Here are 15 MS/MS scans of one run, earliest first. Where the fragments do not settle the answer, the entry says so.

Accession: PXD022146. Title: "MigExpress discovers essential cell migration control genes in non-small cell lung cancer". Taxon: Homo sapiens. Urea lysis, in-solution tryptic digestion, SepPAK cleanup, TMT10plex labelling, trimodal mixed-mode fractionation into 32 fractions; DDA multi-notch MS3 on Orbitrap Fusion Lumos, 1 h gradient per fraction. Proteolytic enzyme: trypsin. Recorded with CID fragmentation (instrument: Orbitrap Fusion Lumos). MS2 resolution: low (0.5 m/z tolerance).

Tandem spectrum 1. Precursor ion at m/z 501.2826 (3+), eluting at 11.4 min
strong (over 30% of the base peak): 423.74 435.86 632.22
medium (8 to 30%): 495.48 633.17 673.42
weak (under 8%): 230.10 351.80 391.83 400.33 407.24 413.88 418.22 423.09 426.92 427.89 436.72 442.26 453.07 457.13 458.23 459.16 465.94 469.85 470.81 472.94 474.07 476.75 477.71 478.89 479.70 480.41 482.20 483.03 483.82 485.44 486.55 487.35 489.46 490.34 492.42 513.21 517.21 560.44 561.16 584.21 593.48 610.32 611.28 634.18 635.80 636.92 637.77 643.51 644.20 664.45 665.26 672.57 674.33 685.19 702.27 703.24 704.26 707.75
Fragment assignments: 435.86 y9(2+) | 632.22 b4 | 703.24 b5 | 664.45 b12(2+) | 495.48 precursor-H2O(3+) | 633.17 b4 13C | 704.26 b5 13C
Top candidate: [TMT6plex]-STVDAPTAAGR[Methyl]GR
Confidence in the match: 85%
Elemental formula: C59[13C]4H109N20[15N]O21

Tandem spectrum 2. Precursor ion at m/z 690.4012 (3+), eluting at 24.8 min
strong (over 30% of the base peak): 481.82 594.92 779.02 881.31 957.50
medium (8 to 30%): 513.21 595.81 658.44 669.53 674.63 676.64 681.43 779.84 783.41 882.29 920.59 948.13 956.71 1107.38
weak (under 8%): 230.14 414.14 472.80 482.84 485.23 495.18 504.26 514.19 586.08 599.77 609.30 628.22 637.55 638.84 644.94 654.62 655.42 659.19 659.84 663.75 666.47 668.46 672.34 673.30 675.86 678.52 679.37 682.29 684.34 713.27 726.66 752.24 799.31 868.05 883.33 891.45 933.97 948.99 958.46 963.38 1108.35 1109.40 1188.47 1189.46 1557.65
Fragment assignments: 799.31 y5 | 481.82 y6(2+) | 1188.47 y8 | 594.92 y8(2+) | 779.02 y12(2+) | 414.14 b2 | 513.21 b3 | 681.43 b5 | 752.24 b6 | 881.31 b7 | 1107.38 b9 | 891.45 b13(2+) | 948.13 b14(2+) | 495.18 b3-H2O | 485.23 a3 | 514.19 b3 13C | 682.29 b5 13C | 882.29 b7 13C | 1108.35 b9 13C | 1189.46 y8 13C
Top candidate: [TMT6plex]-PSVPAAEPEYPK[TMT6plex]GIR
Confidence in the match: 99%
Elemental formula: C89[13C]8H155N21[15N]2O26

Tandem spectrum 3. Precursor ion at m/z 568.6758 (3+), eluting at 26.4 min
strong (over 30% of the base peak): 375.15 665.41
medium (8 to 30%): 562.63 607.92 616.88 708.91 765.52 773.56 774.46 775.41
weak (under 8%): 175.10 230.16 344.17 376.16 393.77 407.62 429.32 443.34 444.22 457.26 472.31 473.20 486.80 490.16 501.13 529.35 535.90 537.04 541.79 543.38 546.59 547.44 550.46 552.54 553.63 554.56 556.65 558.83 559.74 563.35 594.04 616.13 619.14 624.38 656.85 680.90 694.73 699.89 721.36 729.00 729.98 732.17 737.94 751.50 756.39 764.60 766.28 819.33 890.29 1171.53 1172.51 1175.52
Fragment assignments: 175.10 y1 | 375.15 y3 | 490.16 y4 | 624.38 y9(2+) | 680.90 y10(2+) | 344.17 b1 | 407.62 b3(2+) | 443.34 b4(2+) | 486.80 b5(2+) | 543.38 b6(2+) | 607.92 b7(2+) | 665.41 b8(2+) | 708.91 b9(2+) | 765.52 b10(2+) | 472.31 y4-H2O | 699.89 b9-H2O(2+) | 756.39 b10-H2O(2+) | 562.63 precursor-H2O(3+) | 376.16 y3 13C
Top candidate: [TMT6plex]-NLK[TMT6plex]ASLEN[Deamidated]SLR
Confidence in the match: 99%
Elemental formula: C68[13C]8H132N18[15N]2O23

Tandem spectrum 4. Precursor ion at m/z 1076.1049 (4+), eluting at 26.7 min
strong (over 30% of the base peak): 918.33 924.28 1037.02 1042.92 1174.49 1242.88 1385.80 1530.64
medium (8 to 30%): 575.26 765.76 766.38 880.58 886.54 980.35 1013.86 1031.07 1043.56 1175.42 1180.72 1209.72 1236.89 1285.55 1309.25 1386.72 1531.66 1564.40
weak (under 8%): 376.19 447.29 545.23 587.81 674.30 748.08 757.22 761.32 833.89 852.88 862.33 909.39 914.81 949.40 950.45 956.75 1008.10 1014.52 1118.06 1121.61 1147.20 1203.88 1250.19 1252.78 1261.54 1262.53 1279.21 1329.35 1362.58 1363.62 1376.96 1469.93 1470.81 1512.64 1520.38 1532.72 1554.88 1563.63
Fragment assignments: 376.19 y1 | 447.29 y2 | 575.26 y3 | 674.30 y4 | 761.32 y5 | 862.33 y6 | 949.40 y7 | 1174.49 y9 | 587.81 y9(2+) | 1261.54 y10 | 1362.58 y11 | 1530.64 y13 | 765.76 y13(2+) | 545.23 b3 | 1014.52 b13(2+) | 1121.61 b15(2+) | 1250.19 b18(2+) | 1329.35 b20(2+) | 886.54 b20(3+) | 1385.80 b21(2+) | 924.28 b21(3+) | 1469.93 b23(2+) | 980.35 b23(3+) | 1520.38 b24(2+) | 1013.86 b24(3+) | 1042.92 b25(3+) | 1180.72 b29(3+) | 1209.72 b30(3+) | 1242.88 b31(3+) | 1309.25 b33(3+) | 1512.64 y13-H2O | 880.58 b20-H2O(3+) | 1554.88 b25-H2O(2+) | 1236.89 b31-H2O(3+) or b31-NH3(3+) | 1285.55 b32(3+) or y32-NH3(3+) | 1175.42 y9 13C | 1262.53 y10 13C | 1363.62 y11 13C | 1531.66 y13 13C
Top candidate: [TMT6plex]-ISDGK[TMT6plex]K[TMT6plex]QEGPATQVDSAVGTLPATSPQSTSVQAK[TMT6plex] at M+1
Confidence in the match: 98%
Elemental formula: C174[13C]16H319N45[15N]4O62

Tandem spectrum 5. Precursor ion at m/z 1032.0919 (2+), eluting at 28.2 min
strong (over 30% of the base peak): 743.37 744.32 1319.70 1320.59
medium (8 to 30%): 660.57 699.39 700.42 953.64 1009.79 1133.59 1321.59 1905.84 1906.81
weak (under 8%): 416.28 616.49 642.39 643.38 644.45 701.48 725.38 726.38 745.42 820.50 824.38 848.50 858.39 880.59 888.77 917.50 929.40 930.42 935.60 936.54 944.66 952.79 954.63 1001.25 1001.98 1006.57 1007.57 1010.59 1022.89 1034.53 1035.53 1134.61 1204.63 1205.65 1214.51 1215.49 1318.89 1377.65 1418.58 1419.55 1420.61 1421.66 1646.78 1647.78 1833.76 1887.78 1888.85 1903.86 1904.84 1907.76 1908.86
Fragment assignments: 416.28 y3 | 642.39 y5 | 743.37 y6 | 858.39 y7 | 929.40 y8 | 1214.51 y11 | 1418.58 y13 | 644.45 b2 | 848.50 b4 | 935.60 b5 | 1034.53 b6 | 1133.59 b7 | 1204.63 b8 | 1319.70 b9 | 660.57 b9(2+) | 1420.61 b10 | 1646.78 b12 | 725.38 y6-H2O | 726.38 y6-NH3 | 917.50 b5-H2O | 616.49 a2 | 820.50 a4 | 1006.57 a6 | 643.38 y5 13C | 744.32 y6 13C | 930.42 y8 13C | 936.54 b5 13C | 1035.53 b6 13C | 1134.61 b7 13C | 1205.65 b8 13C | 1215.49 y11 13C | 1320.59 b9 13C | 1421.66 b10 13C
Top candidate: [TMT6plex]-GK[TMT6plex]GFSVVADTPELQR at M+1
Confidence in the match: 99%
Elemental formula: C86[13C]8H154N22[15N]2O27

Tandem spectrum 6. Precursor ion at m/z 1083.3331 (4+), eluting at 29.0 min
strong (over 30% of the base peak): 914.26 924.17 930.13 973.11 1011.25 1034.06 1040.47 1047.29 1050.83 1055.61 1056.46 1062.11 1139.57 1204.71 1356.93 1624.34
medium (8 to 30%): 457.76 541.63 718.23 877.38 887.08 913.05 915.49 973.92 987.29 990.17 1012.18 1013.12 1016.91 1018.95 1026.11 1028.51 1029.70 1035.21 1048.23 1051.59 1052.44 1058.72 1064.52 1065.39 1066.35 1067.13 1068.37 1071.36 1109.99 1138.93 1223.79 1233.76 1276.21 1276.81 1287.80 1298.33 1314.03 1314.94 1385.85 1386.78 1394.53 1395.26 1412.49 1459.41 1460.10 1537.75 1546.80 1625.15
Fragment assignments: 718.23 y6 | 914.26 y8 | 457.76 y8(2+) | 1298.33 y12 | 1412.49 y13 | 1204.71 y23(2+) | 877.38 b11(2+) | 913.05 b12(2+) | 1047.29 b15(2+) | 1223.79 b19(2+) | 1287.80 b20(2+) | 930.13 b22(3+) | 1459.41 b23(2+) | 973.11 b23(3+) | 1011.25 b24(3+) | 1040.47 b25(3+) | 1624.34 b26(2+) | 1314.03 b33(3+) | 1356.93 b34(3+) | 1064.52 y10-H2O | 1065.39 y10-NH3 | 1139.57 b17(2+) or b28(3+) | 1385.85 b22-H2O(2+) or b35(3+) | 1394.53 b22(2+) or y13-H2O | 1066.35 y10-NH3 13C
Top candidate: [TMT6plex]-RVEIQM[Oxidation]PK[TMT6plex]PAEAPTAPSPAQTLENSEPAPVSQLQSR at M+1
Confidence in the match: 95%
Elemental formula: C181[13C]8H312N50[15N]2O61S

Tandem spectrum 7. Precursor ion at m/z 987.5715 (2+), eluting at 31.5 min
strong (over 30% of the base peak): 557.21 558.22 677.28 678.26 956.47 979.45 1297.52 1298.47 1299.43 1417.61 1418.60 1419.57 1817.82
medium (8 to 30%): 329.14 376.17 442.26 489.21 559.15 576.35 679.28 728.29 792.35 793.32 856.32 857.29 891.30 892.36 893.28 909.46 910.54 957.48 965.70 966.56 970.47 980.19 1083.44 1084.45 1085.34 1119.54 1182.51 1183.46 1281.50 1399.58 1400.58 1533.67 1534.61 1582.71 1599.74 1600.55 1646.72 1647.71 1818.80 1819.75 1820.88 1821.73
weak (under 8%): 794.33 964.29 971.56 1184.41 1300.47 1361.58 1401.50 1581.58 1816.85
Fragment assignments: 376.17 y1 | 489.21 y2 | 576.35 y3 | 677.28 y4 | 792.35 y5 | 891.30 y6 | 1417.61 y11 | 329.14 b1 | 442.26 b2 | 557.21 b3 | 728.29 b5 | 856.32 b6 | 1083.44 b8 | 1182.51 b9 | 1297.52 b10 | 1399.58 y11-H2O | 1581.58 b13-NH3 | 979.45 precursor-NH3(2+) | 1582.71 b13-NH3 13C
Top candidate: [TMT6plex]-VLN[Deamidated]GNQQVVDTSLK[TMT6plex]
Confidence in the match: 95%
Elemental formula: C80[13C]8H150N20[15N]2O28

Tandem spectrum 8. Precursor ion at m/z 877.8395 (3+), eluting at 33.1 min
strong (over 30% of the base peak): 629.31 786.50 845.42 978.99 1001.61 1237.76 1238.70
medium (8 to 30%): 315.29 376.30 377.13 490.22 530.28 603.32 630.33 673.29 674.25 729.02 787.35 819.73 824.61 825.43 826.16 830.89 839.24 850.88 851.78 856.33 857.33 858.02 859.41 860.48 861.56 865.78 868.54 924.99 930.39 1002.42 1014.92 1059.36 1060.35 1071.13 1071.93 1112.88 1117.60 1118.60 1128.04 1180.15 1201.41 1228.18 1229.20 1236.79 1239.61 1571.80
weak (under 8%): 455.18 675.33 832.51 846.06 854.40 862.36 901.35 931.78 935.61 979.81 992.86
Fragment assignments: 629.31 y3 | 315.29 y3(2+) | 1059.36 y6 | 530.28 y6(2+) | 978.99 y12(2+) | 1014.92 y13(2+) | 1071.13 y14(2+) | 1128.04 y15(2+) | 490.22 b2 | 603.32 b3 | 729.02 b9(2+) | 1571.80 b10 | 786.50 b10(2+) | 850.88 b11(2+) | 1001.61 b13(2+) | 1180.15 b14(2+) | 1118.60 y15-H2O(2+) | 930.39 y5 or y11(2+) | 630.33 y3 13C | 1060.35 y6 13C
Top candidate: [TMT6plex]-FILAPAK[TMT6plex]QEDEWDK[TMT6plex]PR at M+1
Confidence in the match: 99%
Elemental formula: C113[13C]12H195N26[15N]3O32

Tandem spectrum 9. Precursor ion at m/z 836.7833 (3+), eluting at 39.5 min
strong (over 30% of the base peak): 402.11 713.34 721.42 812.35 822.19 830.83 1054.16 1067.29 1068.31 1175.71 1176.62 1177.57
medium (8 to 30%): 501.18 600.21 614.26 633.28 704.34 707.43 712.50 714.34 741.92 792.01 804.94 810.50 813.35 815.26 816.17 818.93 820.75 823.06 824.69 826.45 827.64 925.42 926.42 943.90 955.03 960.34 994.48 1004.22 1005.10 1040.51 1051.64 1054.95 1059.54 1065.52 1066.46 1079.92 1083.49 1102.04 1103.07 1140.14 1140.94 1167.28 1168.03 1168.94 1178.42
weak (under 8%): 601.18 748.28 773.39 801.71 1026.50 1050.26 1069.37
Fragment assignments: 1067.29 y10 | 741.92 y13(2+) | 955.03 y17(2+) | 1054.16 y19(2+) | 402.11 b2 | 501.18 b3 | 600.21 b4 | 812.35 b6 | 925.42 b7 | 1026.50 b8 | 1083.49 b9 | 721.42 b11(2+) | 943.90 b16(2+) | 994.48 b17(2+) | 1051.64 b18(2+) | 1102.04 b19(2+) | 1050.26 y10-NH3 | 1065.52 b9-H2O | 713.34 b5 or y12(2+) | 830.83 precursor-H2O(3+) | 601.18 b4 13C | 813.35 b6 13C | 926.42 b7 13C | 1066.46 b9-H2O 13C | 1068.31 y10 13C
Top candidate: [TMT6plex]-GDVVIVLTGW[Oxidation]RPGSGFTNTMR
Confidence in the match: 70%

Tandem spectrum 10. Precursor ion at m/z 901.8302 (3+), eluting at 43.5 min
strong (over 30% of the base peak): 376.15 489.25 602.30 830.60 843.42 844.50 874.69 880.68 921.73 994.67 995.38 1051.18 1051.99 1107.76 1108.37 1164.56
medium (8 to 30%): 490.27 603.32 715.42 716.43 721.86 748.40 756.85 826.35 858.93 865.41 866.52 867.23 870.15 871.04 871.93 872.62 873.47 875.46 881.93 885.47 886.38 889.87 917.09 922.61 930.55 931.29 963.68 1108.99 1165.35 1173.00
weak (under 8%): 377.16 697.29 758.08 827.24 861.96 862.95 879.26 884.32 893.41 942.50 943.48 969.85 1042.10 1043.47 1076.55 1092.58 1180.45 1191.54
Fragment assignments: 376.15 y1 | 489.25 y2 | 602.30 y3 | 715.42 y4 | 843.42 y5 | 942.50 y6 | 1043.47 y7 | 826.35 y12(2+) | 1076.55 y17(2+) | 1180.45 b9 | 756.85 b12(2+) | 830.60 b13(2+) | 880.68 b14(2+) | 930.55 b15(2+) | 994.67 b16(2+) | 1051.18 b17(2+) | 1107.76 b18(2+) | 1164.56 b19(2+) | 871.93 b14-H2O(2+) | 1042.10 b17-H2O(2+) | 377.16 y1 13C | 603.32 y3 13C | 716.43 y4 13C | 943.48 y6 13C
Top candidate: [TMT6plex]-ALHQGDSLEC[Carbamidomethyl]TAM[Oxidation]TVQILLK[TMT6plex] at M+1
Confidence in the match: 98%
Elemental formula: C111[13C]8H202N28[15N]2O36S2

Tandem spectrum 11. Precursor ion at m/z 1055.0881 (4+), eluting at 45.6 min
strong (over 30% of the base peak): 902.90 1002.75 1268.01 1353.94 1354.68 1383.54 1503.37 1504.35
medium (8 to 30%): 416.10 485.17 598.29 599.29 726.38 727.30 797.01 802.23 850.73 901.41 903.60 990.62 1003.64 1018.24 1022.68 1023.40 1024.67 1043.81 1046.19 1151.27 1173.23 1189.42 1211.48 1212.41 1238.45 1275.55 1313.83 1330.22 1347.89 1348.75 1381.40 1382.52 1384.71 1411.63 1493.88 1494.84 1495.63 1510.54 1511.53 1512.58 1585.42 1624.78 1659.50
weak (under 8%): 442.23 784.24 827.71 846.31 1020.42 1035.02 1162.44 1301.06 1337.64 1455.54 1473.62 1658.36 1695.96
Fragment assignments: 1337.64 y9 | 797.01 y12(2+) | 1275.55 y19(2+) | 850.73 y19(3+) | 1353.94 y21(2+) | 902.90 y21(3+) | 1411.63 y22(2+) | 1503.37 y24(2+) | 1002.75 y24(3+) | 1658.36 y26(2+) | 1268.01 y31(3+) | 416.10 b2 | 802.23 b6 | 901.41 b7 | 1211.48 b9 | 1510.54 b12 | 1151.27 b27(3+) | 485.17 a3 | 1020.42 a8 | 1189.42 y17(2+) or b19-H2O(2+) | 1212.41 b9 13C
Top candidate: [TMT6plex]-SVPTSTVFYPSDGVATEK[TMT6plex]AVELAANTK[TMT6plex]GIC[Carbamidomethyl]FIR at M+1
Confidence in the match: 90%
Elemental formula: C181[13C]12H310N43[15N]3O56S

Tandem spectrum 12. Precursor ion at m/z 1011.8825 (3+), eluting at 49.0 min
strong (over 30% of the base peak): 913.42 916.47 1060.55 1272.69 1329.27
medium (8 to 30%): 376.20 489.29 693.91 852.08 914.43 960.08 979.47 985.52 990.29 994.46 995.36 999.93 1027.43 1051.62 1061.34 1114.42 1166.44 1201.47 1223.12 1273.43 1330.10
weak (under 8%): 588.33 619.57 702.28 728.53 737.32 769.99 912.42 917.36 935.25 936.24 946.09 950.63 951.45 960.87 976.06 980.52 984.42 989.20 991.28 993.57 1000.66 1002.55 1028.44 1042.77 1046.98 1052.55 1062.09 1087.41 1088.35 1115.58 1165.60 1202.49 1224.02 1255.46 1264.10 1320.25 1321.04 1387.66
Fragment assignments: 376.20 y1 | 489.29 y2 | 588.33 y3 | 702.28 y4 | 913.42 y6 | 1027.43 y7 | 1114.42 y8 | 1201.47 y9 | 946.09 y15(2+) | 1255.46 b9 | 693.91 b10(2+) | 737.32 b11(2+) | 852.08 b13(2+) | 916.47 b14(2+) | 960.08 b15(2+) | 1060.55 b17(2+) | 1166.44 b19(2+) | 1223.12 b20(2+) | 1272.69 b21(2+) | 1329.27 b22(2+) | 994.46 b16-H2O(2+) | 1051.62 b17-H2O(2+) | 914.43 y6 13C | 1028.44 y7 13C | 1115.58 y8 13C | 1202.49 y9 13C
Top candidate: [TMT6plex]-LVHSLFESIMSTQESSNPNNVLK[TMT6plex] at M+1
Confidence in the match: 99%
Elemental formula: C127[13C]8H220N32[15N]2O42S

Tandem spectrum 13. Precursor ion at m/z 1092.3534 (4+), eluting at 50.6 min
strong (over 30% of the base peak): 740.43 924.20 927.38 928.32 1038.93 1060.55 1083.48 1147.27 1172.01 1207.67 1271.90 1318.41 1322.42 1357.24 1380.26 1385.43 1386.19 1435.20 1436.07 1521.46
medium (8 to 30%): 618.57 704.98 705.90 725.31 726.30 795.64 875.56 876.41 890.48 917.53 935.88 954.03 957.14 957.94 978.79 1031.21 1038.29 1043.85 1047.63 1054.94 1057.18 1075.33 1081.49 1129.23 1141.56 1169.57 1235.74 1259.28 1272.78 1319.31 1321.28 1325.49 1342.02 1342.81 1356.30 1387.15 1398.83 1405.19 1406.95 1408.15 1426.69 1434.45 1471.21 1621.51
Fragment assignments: 890.48 y6 | 1172.01 y17(2+) | 1207.67 y18(2+) | 1271.90 y19(2+) | 1321.28 y20(2+) | 1357.24 y21(2+) | 1385.43 y22(2+) | 924.20 y22(3+) | 1435.20 y23(2+) | 957.14 y23(3+) | 1147.27 y29(3+) | 1318.41 y34(3+) | 1342.02 y35(3+) | 725.31 b5 | 927.38 b7 | 1426.69 b12 | 928.32 b7 13C
Top candidate: [TMT6plex]-LAPITSDPTEATAVGAVEASFK[TMT6plex]C[Carbamidomethyl]C[Carbamidomethyl]SGAIIVLTK[TMT6plex]SGR at M+1
Confidence in the match: 99%
Elemental formula: C182[13C]12H325N46[15N]3O59S2

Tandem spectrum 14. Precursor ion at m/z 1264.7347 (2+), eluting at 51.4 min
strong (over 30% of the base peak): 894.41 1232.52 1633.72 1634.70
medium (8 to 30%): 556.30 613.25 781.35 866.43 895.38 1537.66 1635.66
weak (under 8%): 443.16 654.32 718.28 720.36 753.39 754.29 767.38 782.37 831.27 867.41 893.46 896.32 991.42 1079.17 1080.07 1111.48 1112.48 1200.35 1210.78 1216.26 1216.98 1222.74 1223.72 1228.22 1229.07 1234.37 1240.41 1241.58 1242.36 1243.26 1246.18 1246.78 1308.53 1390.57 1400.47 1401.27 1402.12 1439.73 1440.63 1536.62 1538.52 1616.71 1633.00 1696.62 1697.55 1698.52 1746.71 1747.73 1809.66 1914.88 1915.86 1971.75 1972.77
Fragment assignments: 1439.73 y13 | 720.36 y13(2+) | 1536.62 y14 | 1633.72 y15 | 1914.88 y18 | 443.16 b3 | 556.30 b4 | 613.25 b5 | 781.35 b7 | 894.41 b8 | 991.42 b9 | 1616.71 y15-NH3 | 753.39 a7 | 866.43 a8 | 782.37 b7 13C | 895.38 b8 13C | 1440.63 y13 13C | 1537.66 y14 13C | 1634.70 y15 13C
Top candidate: [TMT6plex]-GVGLGPALPPPPPYVILEEGGIR at M+1
Confidence in the match: 90%
Elemental formula: C116[13C]4H192N27[15N]O31

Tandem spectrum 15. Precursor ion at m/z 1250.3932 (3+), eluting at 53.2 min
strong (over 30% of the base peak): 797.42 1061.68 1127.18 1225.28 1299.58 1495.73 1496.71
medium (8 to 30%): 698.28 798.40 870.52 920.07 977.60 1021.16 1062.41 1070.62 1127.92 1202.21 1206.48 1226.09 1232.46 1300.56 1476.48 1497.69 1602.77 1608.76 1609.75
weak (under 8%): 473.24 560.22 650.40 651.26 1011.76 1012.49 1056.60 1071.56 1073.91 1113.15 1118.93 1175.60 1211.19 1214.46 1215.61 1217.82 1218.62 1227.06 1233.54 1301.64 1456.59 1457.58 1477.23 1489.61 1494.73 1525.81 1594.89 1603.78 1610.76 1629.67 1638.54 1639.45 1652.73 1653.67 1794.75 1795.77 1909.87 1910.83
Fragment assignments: 473.24 y2 | 560.22 y3 | 1299.58 y10 | 650.40 y10(2+) | 1495.73 y12 | 1608.76 y13 | 1909.87 y16 | 1476.48 y26(2+) | 1525.81 y27(2+) | 698.28 b5 | 797.42 b6 | 1489.61 b13 | 1602.77 b14 | 870.52 b15(2+) | 920.07 b16(2+) | 977.60 b17(2+) | 1021.16 b18(2+) | 1070.62 b19(2+) | 1127.18 b20(2+) | 1175.60 b21(2+) | 1225.28 b22(2+) | 1594.89 b29(2+) | 1638.54 b30(2+) | 1061.68 b19-H2O(2+) | 1062.41 b19-NH3(2+) or a9 | 798.40 b6 13C | 1300.56 y10 13C | 1496.71 y12 13C | 1603.78 b14 13C | 1609.75 y13 13C | 1910.83 y16 13C
Top candidate: [TMT6plex]-LQGAVVPPVNGVEIHVDSVLPVPPIEFGVSPK[TMT6plex] at M+1
Confidence in the match: 99%
Elemental formula: C169[13C]8H285N39[15N]2O47